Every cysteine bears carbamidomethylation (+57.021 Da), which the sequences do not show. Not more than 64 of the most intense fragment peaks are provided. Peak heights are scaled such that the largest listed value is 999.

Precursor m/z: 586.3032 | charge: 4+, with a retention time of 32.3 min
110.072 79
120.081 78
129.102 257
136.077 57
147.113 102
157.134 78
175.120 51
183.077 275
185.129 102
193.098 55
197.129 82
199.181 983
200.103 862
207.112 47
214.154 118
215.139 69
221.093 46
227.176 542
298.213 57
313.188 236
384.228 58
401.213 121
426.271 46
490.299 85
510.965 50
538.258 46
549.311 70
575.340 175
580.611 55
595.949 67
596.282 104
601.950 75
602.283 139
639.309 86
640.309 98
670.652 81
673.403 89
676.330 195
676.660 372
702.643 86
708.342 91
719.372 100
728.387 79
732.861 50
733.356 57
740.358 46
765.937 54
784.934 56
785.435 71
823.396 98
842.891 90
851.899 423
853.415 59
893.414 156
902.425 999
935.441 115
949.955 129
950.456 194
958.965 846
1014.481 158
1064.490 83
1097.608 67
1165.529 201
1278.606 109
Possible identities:
- ILAQITGTEHLTESENDNTKK (prob. 99%)
Mass error: +3.2 ppm
Intensity explained: 70%
Source protein: PDZ and LIM domain protein 5 (Pdlim5, Q8CI51)
Protein's organism: Mus musculus
Observed mass: 2341.184 Da
Order taken from the database: G7-E9, H10-L11, S14-E15, N16-D17, N18-K20
Ions assigned: 147.11 y(1); 490.30 y(4); 719.37 y(6); 935.44 y(8); 1064.49 y(9); 1165.53 y(10); 708.34 y(12)^2; 851.90 y(15)^2; 902.43 y(16)^2; 601.95 y(16)^3; 958.97 y(17)^2; 227.18 b(2); 298.21 b(3); 426.27 b(4); 129.10 y(1)-H2O; 842.89 y(15)-H2O^2; 893.41 y(16)-H2O^2; 949.96 y(17)-H2O^2; 950.46 y(17)-NH3^2; 1014.48 y(18)-NH3^2; 199.18 a(2); 157.13 int. LA-CO; 185.13 int. LA; 197.13 int. IT-H2O; 200.10 int. AQ; 215.14 int. IT; 313.19 int. LAQ; 110.07 imm. H; 602.28 y(16)^3 isotope

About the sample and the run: The sample originates from Mus musculus. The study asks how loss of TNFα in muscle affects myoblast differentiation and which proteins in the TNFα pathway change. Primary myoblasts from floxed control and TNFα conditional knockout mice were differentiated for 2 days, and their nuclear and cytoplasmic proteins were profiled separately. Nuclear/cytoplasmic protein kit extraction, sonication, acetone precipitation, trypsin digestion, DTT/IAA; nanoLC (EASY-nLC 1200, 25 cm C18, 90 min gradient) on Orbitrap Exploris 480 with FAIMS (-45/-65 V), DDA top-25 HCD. Experimental condition: material: primary myoblasts; genotype: floxed control (Tnf flox); time: 2 days differentiation; extract: nuclear protein fraction. The protein sample was treated with trypsin for digestion. MS instrument: Orbitrap Exploris 480 | fragmentation: HCD.